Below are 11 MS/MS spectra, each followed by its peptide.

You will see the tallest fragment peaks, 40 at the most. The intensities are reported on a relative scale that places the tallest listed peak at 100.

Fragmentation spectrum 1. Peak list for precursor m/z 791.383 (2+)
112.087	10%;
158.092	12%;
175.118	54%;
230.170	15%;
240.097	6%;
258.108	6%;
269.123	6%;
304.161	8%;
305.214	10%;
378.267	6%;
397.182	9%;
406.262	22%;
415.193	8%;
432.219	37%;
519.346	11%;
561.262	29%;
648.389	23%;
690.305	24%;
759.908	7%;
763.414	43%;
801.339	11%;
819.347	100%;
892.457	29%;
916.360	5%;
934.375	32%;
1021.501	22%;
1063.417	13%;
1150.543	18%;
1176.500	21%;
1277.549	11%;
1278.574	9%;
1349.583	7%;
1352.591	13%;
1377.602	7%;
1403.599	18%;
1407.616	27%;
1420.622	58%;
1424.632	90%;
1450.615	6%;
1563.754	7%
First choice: [TMTpro]-TLEDEEEQER (very high)
Modified residues: a TMTpro tag on the N-terminus; Organism: Mus musculus
Labelled peaks:
819.347  y6
175.118  y1
763.414  b4
432.219  y3
934.375  y7
892.457  b5
561.262  y4
690.305  y5
648.389  b3
406.262  b1
1021.501  b6
1176.500  y9
1150.543  b7
1063.417  y8
158.092  y1-NH3
801.339  y6-H2O
519.346  b2
305.214  tag ion
112.087  imm(R-NH3)
304.161  y2
415.193  y3-NH3
240.097  internal EQ-H2O
258.108  internal EQ
378.267  a1
916.360  y7-H2O

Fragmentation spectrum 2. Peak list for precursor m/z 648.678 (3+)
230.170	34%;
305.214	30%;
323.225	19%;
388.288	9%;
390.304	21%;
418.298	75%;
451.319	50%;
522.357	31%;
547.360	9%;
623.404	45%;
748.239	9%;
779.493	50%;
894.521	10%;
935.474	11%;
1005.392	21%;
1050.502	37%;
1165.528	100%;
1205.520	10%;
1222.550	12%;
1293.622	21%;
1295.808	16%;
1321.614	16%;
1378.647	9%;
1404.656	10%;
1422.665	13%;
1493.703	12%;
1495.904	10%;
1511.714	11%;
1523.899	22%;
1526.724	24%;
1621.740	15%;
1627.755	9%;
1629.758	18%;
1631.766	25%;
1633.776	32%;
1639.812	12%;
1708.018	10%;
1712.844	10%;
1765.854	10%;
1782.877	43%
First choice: [+304.2071]-LPC[+45.9877]RDDDGVTAK[+304.2071] (high)
Organism: Mus musculus
Labelled peaks:
1165.528  b7
418.298  b1
779.493  y5
451.319  y1
623.404  y3
1050.502  b6
522.357  y2
305.214  tag ion
1526.724  y11
1293.622  a9
390.304  a1
1321.614  b9
1422.665  b10
1222.550  b8
1493.703  b11
935.474  b5
1404.656  b10-H2O
894.521  y6
1205.520  b8-NH3
748.239  internal PC[+45.9877]RDDD

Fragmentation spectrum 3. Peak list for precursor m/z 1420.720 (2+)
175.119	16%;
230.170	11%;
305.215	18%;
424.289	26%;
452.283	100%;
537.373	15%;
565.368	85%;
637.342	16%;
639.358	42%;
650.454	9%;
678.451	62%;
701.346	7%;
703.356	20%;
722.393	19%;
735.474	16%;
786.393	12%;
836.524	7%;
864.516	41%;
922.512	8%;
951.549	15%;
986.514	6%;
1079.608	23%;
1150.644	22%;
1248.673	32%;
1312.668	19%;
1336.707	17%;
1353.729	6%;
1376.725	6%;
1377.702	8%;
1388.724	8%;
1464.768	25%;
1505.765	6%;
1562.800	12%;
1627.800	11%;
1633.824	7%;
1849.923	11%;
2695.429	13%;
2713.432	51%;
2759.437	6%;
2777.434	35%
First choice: [TMTpro]-FIIGESQAGEQPTQTVM[Oxidation]PGQVM[Oxidation]R (very high)
Modified residues: a TMTpro tag on the N-terminus, oxidation on M17 and oxidation on M22; Organism: Mus musculus
Labelled peaks:
452.283  b1
565.368  b2
678.451  b3
639.358  y6-CH4SO
864.516  b5
424.289  a1
1464.768  b11
1079.608  b7
1150.644  b8
703.356  y6
1312.668  y12-CH4SO
305.215  tag ion
1336.707  b10
175.119  y1
735.474  b4
537.373  a2
951.549  b6
786.393  y7-CH4SO
650.454  a3
1388.724  precursor-CH4SO 2+
836.524  a5
986.514  y9-CH4SO

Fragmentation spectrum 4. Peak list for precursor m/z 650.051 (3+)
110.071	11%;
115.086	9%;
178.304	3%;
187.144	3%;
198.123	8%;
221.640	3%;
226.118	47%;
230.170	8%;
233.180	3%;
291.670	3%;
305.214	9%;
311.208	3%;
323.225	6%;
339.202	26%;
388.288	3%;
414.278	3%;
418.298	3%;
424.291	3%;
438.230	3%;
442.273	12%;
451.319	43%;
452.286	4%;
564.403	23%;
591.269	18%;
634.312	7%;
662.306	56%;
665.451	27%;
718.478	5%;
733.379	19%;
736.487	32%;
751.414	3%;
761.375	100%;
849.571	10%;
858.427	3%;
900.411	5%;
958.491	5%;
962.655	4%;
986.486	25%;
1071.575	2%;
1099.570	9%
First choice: [+304.2071]-HC[+45.9877]AVPQLIATLK[+304.2071] (high)
Organism: Mus musculus
Labelled peaks:
761.375  b4
662.306  b3
226.118  internal PQ
451.319  y1
736.487  y4
665.451  y3
339.202  internal PQL
986.486  b6
564.403  y2
733.379  a4
591.269  b2
442.273  b1
110.071  imm(H)
849.571  y5
305.214  tag ion
1099.570  b7
198.123  internal PQ-CO
634.312  a3
718.478  y4-H2O
958.491  a6
452.286  internal PQLI
962.655  y6
414.278  a1
858.427  b5
221.640  b1 2+
1071.575  a7

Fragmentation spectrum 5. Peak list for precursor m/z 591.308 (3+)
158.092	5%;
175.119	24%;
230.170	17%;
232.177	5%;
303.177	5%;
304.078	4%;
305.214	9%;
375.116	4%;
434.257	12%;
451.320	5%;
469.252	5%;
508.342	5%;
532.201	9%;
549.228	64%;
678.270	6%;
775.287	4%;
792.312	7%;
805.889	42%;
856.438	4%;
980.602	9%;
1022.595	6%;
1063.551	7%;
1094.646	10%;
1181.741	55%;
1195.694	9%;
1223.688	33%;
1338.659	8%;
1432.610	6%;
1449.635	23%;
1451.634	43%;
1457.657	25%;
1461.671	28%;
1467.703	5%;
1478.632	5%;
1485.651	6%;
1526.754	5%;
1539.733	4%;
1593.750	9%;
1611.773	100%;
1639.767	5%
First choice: [+304.2071]-ENK[+304.2071]NEPC[+45.9877]GAR (high)
Organism: Mus musculus
Labelled peaks:
549.228  y5
1223.688  b5
175.119  y1
434.257  b1
1094.646  b4
532.201  y5-NH3
1195.694  a5
980.602  b3
305.214  tag ion
1338.659  y9
792.312  y7
678.270  y6
158.092  y1-NH3
303.177  y3
1526.754  b8
304.078  internal PC[+45.9877]G
775.287  y7-NH3
375.116  internal PC[+45.9877]GA

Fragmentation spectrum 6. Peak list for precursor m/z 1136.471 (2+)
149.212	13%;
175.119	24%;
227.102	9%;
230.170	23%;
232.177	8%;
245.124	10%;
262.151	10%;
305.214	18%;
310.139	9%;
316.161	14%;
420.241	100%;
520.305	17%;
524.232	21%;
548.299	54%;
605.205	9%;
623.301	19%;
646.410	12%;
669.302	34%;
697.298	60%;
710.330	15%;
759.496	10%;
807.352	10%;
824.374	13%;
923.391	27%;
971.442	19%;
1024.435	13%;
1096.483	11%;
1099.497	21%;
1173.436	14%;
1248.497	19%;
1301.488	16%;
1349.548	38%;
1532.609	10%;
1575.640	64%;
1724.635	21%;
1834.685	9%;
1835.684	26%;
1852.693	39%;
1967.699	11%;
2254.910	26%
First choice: [+304.2071]-DQC[+45.9877]PETC[+45.9877]QFNSVC[+45.9877]LSR (high)
Organism: Mus musculus
Labelled peaks:
420.241  b1
1575.640  y13
697.298  b3
548.299  b2
1852.693  y15
1349.548  y11
669.302  a3
923.391  b5
1835.684  y15-NH3
175.119  y1
1724.635  y14
1099.497  y9
524.232  y4
623.301  y5
971.442  y8
1248.497  y10
305.214  tag ion
520.305  a2
1301.488  b8
710.330  y6
1173.436  b7
824.374  y7
1024.435  b6
807.352  y7-NH3
262.151  y2
245.124  y2-NH3
605.205  internal PETC[+45.9877]Q
227.102  internal PE
1834.685  y15-H2O

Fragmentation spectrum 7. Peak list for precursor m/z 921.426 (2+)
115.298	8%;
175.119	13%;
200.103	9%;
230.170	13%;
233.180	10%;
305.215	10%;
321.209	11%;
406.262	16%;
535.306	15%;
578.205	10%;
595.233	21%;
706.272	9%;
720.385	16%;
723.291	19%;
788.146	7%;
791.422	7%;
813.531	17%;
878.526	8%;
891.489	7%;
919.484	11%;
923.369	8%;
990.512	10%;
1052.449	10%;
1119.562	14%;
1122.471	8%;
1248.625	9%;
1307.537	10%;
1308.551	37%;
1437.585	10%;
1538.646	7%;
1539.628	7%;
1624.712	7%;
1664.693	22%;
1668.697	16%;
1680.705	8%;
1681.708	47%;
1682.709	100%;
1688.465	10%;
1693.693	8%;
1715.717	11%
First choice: [+304.2071]-TEGQAQAEQPSC[+45.9877]SR (high)
Organism: Mus musculus
Labelled peaks:
595.233  y5
723.291  y6
406.262  b1
720.385  b4
535.306  b2
1119.562  b8
175.119  y1
919.484  b6
990.512  b7
1307.537  y12
305.215  tag ion
578.205  y5-NH3
706.272  y6-NH3
923.369  y8
1122.471  y10
791.422  b5
891.489  a6

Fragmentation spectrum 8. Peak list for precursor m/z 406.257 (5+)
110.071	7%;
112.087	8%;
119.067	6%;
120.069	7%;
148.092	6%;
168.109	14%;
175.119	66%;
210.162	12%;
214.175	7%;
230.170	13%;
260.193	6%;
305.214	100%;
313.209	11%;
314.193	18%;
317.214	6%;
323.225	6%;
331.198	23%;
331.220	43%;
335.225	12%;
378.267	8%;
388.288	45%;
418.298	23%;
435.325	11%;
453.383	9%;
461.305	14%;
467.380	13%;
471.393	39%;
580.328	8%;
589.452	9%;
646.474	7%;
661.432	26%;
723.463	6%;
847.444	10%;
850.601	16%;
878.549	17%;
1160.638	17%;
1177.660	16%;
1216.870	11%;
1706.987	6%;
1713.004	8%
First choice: [TMTpro]-LK[TMTpro]PSDK[TMTpro]DRR (very high)
Modified residues: a TMTpro tag on the N-terminus, a TMTpro tag on K2 and a TMTpro tag on K6; Organism: Mus musculus
Labelled peaks:
305.214  tag ion
175.119  y1
331.220  y2
418.298  b1
314.193  y2-NH3
878.549  y4
1160.638  y7-NH3
850.601  b2
1177.660  y7
313.209  y2-H2O
847.444  internal PSDK[TMTpro]D
112.087  imm(R-NH3)
580.328  y7-H2O 2+

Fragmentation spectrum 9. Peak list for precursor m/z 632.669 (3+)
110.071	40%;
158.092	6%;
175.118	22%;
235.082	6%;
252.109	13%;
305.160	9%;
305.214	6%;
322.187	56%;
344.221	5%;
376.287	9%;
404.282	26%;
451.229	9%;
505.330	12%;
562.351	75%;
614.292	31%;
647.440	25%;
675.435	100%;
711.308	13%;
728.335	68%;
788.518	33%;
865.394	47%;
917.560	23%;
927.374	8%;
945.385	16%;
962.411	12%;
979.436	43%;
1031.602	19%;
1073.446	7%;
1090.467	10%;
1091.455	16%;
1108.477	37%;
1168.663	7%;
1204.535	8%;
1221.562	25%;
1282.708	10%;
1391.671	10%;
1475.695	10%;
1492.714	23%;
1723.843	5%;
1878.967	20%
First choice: [TMTpro]-VTGLLENHNYEFR (very high)
Modified residues: a TMTpro tag on the N-terminus; Organism: Mus musculus
Labelled peaks:
675.435  b4
562.351  b3
728.335  y5
322.187  y2
865.394  y6
979.436  y7
110.071  imm(H)
1108.477  y8
788.518  b5
614.292  y4
404.282  b1
647.440  a4
1221.562  y9
1492.714  y12
917.560  b6
175.118  y1
1031.602  b7
1091.455  y8-NH3
252.109  internal NH
711.308  y5-NH3
505.330  b2
962.411  y7-NH3
1282.708  b9
1090.467  y8-H2O
1391.671  y11
1475.695  y12-NH3
305.160  y2-NH3
451.229  y3
376.287  a1
1204.535  y9-NH3
1168.663  b8
305.214  tag ion
158.092  y1-NH3

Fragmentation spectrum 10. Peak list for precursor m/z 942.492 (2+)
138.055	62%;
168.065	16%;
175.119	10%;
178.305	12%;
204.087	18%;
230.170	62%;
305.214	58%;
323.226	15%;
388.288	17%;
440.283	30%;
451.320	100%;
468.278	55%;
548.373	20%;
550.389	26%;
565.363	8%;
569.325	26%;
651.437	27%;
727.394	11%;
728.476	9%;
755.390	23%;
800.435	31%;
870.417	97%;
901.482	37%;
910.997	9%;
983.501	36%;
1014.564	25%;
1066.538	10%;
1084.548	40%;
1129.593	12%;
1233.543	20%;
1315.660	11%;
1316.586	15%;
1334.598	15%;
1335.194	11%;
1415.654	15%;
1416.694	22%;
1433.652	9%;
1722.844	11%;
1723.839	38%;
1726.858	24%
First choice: [+304.2071]-YTGEDLTC[+45.9877]TVK[+304.2071] (high)
Organism: Mus musculus
Labelled peaks:
451.320  y1
870.417  b5
305.214  tag ion
468.278  b1
1084.548  b7
901.482  y5
983.501  b6
800.435  y4
440.283  a1
651.437  y3
550.389  y2
569.325  b2
1014.564  y6
755.390  b4
1416.694  y10
1233.543  b8
1316.586  b9-H2O
1415.654  b10-H2O
1334.598  b9
1129.593  y7
727.394  a4
1315.660  y9
1066.538  b7-H2O
1433.652  b10

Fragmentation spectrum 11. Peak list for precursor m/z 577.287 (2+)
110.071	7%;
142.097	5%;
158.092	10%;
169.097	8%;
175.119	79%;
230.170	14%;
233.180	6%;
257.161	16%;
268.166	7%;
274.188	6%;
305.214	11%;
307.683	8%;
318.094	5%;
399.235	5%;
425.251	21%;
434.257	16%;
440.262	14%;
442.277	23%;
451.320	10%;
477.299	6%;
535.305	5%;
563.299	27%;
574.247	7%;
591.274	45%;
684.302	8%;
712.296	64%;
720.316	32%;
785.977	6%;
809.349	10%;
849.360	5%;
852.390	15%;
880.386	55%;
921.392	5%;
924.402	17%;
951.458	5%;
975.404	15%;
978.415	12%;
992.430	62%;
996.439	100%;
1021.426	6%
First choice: [+304.2071]-EEC[+45.9877]PAVR (high)
Organism: Mus musculus
Labelled peaks:
175.119  y1
712.296  b3
880.386  b5
591.274  y5
720.316  y6
563.299  b2
442.277  y4
425.251  y4-NH3
257.161  y2-NH3
434.257  b1
852.390  a5
305.214  tag ion
158.092  y1-NH3
809.349  b4
169.097  internal PA
684.302  a3
268.166  internal PAV
574.247  y5-NH3
274.188  y2
535.305  a2
318.094  internal C[+45.9877]PA

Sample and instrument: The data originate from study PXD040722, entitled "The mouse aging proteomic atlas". The sample was obtained from Mus musculus. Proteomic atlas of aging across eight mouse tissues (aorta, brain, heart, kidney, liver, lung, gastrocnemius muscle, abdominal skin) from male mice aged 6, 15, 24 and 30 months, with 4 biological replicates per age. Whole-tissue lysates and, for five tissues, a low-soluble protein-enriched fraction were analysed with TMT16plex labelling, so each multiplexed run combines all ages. The digesting enzyme was trypsin. What were the spectra measured on? Orbitrap Fusion Lumos.